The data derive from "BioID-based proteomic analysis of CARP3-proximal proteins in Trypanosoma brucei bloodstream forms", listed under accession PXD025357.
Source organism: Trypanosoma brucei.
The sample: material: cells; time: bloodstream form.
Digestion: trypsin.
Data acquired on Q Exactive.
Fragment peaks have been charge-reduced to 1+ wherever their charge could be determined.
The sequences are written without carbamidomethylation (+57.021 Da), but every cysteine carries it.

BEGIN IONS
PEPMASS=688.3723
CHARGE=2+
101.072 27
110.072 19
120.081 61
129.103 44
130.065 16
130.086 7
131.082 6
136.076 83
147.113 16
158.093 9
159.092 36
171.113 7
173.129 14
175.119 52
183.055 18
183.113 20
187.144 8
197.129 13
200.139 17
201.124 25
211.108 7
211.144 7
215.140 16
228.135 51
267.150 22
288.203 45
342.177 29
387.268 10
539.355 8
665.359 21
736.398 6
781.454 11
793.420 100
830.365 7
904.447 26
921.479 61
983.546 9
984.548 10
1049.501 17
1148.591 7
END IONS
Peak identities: {"101.072": "imm. Q", "136.076": "imm. Y", "158.093": "y1-NH3", "175.119": "y1", "200.139": "a2", "211.108": "b2-NH3", "228.135": "b2", "342.177": "b3", "387.268": "y3", "665.359": "y5", "736.398": "y6", "793.420": "y7", "904.447": "y8-NH3", "921.479": "y8"}
Best hit: LNNLQGAYDIVR (prob. 99%)
Chemical formula: C60H98N18O19 | Calculated mass: 1374.7256 Da | Precursor mass error: +3.3 ppm | Matched intensity: 51% | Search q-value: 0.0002 | Species: Trypanosoma brucei | Order not shown by the fragments: L1-N2, Y8-D9, I10-V11